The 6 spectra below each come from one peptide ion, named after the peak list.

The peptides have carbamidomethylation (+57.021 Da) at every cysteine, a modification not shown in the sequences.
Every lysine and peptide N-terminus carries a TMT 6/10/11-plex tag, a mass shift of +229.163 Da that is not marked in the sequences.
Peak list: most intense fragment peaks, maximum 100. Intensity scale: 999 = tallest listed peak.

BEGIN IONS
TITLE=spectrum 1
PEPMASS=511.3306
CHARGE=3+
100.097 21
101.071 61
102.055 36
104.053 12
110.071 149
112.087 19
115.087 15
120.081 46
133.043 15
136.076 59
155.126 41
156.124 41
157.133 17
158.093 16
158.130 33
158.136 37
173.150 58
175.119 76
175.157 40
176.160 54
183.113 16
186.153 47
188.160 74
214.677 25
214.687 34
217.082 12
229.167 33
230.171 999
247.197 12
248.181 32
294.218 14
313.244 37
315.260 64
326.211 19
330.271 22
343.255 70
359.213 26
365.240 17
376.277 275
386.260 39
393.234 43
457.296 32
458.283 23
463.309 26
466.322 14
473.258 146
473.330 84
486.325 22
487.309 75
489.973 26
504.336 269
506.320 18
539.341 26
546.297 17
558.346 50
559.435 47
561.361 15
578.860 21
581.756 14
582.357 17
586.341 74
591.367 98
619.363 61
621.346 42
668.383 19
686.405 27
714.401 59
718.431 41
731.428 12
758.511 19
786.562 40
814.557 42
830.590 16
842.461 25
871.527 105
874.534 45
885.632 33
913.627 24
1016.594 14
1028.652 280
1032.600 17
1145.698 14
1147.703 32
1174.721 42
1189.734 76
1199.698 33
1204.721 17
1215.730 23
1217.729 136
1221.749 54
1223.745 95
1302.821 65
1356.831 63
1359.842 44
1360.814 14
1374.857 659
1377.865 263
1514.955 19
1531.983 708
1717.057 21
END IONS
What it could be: {"LNKVDQK": 0.99}
Residues the ladder does not order: none
Fragment assignments: 376.277 (y1 +K), 504.336 (y2 +Q), 619.363 (y3 +D), 718.431 (y4 +V), 1189.734 (y6 +NK), 343.255 (b1 +L), 457.296 (b2 +N), 814.557 (b3 +K), 913.627 (b4 +V), 1028.652 (b5 +D), 578.860 (b6^2 +Q), 486.325 (y2-H2O), 487.309 (y2-NH3), 506.320 (b5-NH3^2), 315.260 (a1), 786.562 (a3), 885.632 (a4), 1531.983 (p), 101.071 (immonium Q), 230.171 (intact tag)

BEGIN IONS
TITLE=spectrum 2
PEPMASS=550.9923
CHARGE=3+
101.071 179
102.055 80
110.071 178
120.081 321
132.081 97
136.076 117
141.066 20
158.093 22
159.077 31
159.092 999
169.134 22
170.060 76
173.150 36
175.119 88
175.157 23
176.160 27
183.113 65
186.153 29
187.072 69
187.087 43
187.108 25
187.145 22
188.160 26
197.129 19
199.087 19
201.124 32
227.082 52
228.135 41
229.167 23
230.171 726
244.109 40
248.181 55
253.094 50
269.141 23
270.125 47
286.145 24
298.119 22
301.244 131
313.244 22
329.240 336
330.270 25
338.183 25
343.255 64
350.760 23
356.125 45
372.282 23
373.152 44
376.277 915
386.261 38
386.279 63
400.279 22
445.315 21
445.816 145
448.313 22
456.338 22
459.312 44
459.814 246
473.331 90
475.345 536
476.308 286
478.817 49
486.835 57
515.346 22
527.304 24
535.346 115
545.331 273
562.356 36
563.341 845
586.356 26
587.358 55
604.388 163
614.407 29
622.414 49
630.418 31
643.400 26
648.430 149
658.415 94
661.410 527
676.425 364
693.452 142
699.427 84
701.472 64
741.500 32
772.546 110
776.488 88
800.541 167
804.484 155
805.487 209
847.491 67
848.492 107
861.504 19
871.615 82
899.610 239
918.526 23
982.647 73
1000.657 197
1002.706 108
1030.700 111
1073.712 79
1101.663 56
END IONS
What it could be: {"VFSLQWGEVK": 0.99}
Residues the ladder does not order: none
Fragment assignments: 376.277 (y1 +K), 475.345 (y2 +V), 604.388 (y3 +E), 661.410 (y4 +G), 847.491 (y5 +W), 329.240 (b1 +V), 476.308 (b2 +F), 563.341 (b3 +S), 676.425 (b4 +L), 804.484 (b5 +Q), 587.358 (y3-NH3), 643.400 (y4-H2O), 545.331 (b3-H2O), 658.415 (b4-H2O), 301.244 (a1), 448.313 (a2), 535.346 (a3), 648.430 (a4), 776.488 (a5), 159.077 (int(GE-CO)), 183.113 (int(SL-H2O)), 187.072 (int(GE)), 201.124 (int(SL)), 244.109 (int(WG)), 373.152 (int(WGE)), 101.071 (immonium Q), 102.055 (immonium E), 120.081 (immonium F), 159.092 (immonium W), 230.171 (intact tag)

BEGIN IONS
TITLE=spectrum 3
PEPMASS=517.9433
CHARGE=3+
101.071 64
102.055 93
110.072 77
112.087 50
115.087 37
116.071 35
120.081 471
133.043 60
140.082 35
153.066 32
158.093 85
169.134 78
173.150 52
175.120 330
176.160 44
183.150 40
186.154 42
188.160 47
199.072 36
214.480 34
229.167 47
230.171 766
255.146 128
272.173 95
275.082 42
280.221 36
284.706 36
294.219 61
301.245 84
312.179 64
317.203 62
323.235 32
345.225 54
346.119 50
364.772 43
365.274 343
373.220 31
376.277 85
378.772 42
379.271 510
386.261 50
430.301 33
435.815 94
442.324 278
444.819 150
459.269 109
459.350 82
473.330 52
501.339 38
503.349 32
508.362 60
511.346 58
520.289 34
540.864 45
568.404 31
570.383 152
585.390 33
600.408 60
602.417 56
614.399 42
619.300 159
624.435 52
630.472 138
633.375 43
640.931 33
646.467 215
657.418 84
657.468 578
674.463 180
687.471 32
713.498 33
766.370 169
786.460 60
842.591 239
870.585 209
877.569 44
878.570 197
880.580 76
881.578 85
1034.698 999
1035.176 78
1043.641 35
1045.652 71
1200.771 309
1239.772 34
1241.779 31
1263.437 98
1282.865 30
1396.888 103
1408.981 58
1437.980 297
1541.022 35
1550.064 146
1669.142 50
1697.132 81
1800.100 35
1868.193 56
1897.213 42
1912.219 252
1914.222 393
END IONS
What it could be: {"VLQSEFCNAVR": 0.99}
Residues the ladder does not order: V1-L2, A9-V10
Fragment assignments: 175.120 (y1 +R), 345.225 (y3 +AV), 459.269 (y4 +N), 619.300 (y5 +C), 766.370 (y6 +F), 442.324 (b2 +VL), 570.383 (b3 +Q), 657.418 (b4 +S), 786.460 (b5 +E), 158.093 (y1-NH3), 301.245 (a1), 101.071 (immonium Q), 102.055 (immonium E), 112.087 (immonium R-NH3), 120.081 (immonium F), 133.043 (immonium C(cam)), 230.171 (intact tag)

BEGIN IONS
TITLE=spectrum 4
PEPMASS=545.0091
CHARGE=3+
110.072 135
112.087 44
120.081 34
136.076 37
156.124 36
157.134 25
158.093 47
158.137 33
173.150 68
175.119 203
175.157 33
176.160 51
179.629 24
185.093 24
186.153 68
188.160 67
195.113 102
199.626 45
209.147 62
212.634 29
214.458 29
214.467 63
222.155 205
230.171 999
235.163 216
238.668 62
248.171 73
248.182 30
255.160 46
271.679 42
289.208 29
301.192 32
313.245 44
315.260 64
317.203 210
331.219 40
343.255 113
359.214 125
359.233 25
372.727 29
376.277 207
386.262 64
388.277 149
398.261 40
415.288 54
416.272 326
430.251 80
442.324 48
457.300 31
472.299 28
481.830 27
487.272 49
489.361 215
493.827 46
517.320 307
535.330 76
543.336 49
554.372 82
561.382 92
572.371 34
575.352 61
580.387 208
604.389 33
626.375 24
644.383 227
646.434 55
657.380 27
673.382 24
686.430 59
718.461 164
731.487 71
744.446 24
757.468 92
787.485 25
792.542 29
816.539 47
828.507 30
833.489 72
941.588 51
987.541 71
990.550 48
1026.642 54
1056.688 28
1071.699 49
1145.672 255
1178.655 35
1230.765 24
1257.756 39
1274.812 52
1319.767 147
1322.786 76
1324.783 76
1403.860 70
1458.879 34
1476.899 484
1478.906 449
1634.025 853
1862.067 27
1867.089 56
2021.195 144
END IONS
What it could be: {"EALEKDIK": 0.90}
Residues the ladder does not order: E4-K5
Fragment assignments: 376.277 (y1 +K), 489.361 (y2 +I), 604.389 (y3 +D), 1274.812 (y7), 359.214 (b1 +E), 430.251 (b2 +A), 543.336 (b3 +L), 1257.756 (b7), 331.219 (a1), 230.171 (intact tag)

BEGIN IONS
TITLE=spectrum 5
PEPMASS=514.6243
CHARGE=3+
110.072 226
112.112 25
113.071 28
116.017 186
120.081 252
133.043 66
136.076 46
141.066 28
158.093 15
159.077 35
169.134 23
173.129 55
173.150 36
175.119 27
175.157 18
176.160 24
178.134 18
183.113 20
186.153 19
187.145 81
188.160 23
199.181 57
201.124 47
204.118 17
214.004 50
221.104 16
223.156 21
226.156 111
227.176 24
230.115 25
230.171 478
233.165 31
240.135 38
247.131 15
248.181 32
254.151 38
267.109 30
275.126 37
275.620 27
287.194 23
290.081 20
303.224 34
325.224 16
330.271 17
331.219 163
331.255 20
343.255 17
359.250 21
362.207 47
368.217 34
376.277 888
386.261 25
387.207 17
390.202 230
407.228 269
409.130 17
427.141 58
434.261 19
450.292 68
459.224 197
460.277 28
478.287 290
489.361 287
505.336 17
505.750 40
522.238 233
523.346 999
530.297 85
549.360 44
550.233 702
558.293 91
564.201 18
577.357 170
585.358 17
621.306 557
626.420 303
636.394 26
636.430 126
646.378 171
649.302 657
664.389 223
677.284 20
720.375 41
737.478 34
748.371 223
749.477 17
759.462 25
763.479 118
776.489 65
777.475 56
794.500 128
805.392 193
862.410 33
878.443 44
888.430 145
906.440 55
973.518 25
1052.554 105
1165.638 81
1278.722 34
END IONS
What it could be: {"CCVVGTLFK": 0.99}
Residues the ladder does not order: none
Fragment assignments: 376.277 (y1 +K), 523.346 (y2 +F), 636.430 (y3 +L), 737.478 (y4 +T), 794.500 (y5 +G), 390.202 (b1 +C), 550.233 (b2 +C), 649.302 (b3 +V), 748.371 (b4 +V), 805.392 (b5 +G), 906.440 (b6 +T), 359.250 (y1-NH3), 505.336 (y2-H2O), 776.489 (y5-H2O), 777.475 (y5-NH3), 888.430 (b6-H2O), 362.207 (a1), 522.238 (a2), 621.306 (a3), 720.375 (a4), 878.443 (a6), 141.066 (int(GT-H2O)), 159.077 (int(GT)), 120.081 (immonium F), 133.043 (immonium C(cam)), 230.171 (intact tag)

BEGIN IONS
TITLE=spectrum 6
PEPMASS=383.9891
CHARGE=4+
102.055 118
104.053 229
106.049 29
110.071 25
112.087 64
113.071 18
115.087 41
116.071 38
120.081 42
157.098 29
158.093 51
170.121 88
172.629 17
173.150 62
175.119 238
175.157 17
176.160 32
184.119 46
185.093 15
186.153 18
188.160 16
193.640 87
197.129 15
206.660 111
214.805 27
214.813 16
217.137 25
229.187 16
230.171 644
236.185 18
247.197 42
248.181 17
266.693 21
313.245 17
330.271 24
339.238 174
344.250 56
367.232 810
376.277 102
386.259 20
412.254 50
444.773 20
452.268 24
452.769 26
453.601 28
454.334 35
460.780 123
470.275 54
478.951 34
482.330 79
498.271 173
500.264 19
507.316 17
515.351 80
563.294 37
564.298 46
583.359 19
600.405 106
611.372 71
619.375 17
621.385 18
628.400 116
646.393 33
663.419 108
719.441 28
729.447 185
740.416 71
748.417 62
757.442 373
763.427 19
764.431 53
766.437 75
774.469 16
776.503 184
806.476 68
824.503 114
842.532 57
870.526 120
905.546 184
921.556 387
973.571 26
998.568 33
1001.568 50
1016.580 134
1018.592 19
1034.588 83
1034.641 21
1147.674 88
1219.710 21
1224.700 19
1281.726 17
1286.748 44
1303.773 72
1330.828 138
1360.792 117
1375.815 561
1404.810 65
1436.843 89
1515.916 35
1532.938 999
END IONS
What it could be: {"RLEEIMKR": 0.90, "RIEEIMKR": 0.10}
The I/L forms fit the peaks equally well.
Residues the ladder does not order: none
Fragment assignments for the leading candidate: 175.119 (y1 +R), 266.693 (y2^2 +K), 663.419 (y3 +M), 776.503 (y4 +I), 905.546 (y5 +E), 1034.588 (y6 +E), 1147.674 (y7 +L), 193.640 (b1^2 +R), 628.400 (b3 +LE), 757.442 (b4 +E), 870.526 (b5 +I), 1001.568 (b6 +M), 158.093 (y1-NH3), 515.351 (y2-NH3), 646.393 (y3-NH3), 1016.580 (y6-H2O), 482.330 (b2-NH3), 611.372 (b3-NH3), 740.416 (b4-NH3), 600.405 (a3), 729.447 (a4), 842.532 (a5), 973.571 (a6), 1532.938 (p), 102.055 (immonium E), 104.053 (immonium M), 112.087 (immonium R-NH3), 230.171 (intact tag)

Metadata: Sample species: Homo sapiens. Proteins were cut into peptides with trypsin. Spectrometer: Q Exactive HF-X. Processing: isotope clusters collapsed and converted to charge 1; other peaks left as measured.